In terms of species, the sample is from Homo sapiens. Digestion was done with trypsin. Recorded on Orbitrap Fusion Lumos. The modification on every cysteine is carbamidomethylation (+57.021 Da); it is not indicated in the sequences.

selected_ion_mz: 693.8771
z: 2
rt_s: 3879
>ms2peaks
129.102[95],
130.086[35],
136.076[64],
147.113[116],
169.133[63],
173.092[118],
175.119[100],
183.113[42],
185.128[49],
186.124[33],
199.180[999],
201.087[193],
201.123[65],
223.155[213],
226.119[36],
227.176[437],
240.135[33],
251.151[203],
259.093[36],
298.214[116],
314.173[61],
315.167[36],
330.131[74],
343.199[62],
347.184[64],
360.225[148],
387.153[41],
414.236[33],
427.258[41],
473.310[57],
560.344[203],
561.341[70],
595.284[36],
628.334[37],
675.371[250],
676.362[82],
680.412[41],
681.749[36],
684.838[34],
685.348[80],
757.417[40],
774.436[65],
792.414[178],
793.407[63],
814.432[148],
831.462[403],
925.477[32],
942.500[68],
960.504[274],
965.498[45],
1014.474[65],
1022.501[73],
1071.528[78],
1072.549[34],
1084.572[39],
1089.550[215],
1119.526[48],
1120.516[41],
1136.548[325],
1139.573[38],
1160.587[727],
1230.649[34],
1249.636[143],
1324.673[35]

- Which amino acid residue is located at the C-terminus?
  Lysine, written K.

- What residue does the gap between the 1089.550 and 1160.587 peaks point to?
  Observed difference: 71.037. Matching residue: alanine (A). Residue mass: 71.037.

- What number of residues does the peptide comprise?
  Its length is 13 residues.

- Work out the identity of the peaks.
  147.113 → y1
360.225 → y3
473.310 → y4
560.344 → y5
675.371 → y6
774.436 → y7
831.462 → y8
960.504 → y9
1089.550 → y10
1160.587 → y11
227.176 → b2
298.214 → b3
427.258 → b4
129.102 → y1-H2O
130.086 → y1-NH3
343.199 → y3-NH3
757.417 → y7-NH3
814.432 → y8-NH3
942.500 → y9-H2O
1071.528 → y10-H2O
628.334 → y12-H2O(2+)
199.180 → a2
173.092 → int. AE-CO
183.113 → int. SL-H2O
185.128 → int. IA
201.087 → int. AE
201.123 → int. SL
259.093 → int. EE
314.173 → int. IAE
315.167 → int. SLN
330.131 → int. AEE
387.153 → int. AEEG
414.236 → int. SLNV

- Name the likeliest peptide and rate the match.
  LIAEEGVDSLNVK
Confidence in the match: 0.99
Other possibilities: n/a

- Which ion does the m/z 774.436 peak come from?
  m/z 774.436 is identified as y7, representing the last 7 residues (VDSLNVK), charge 1+.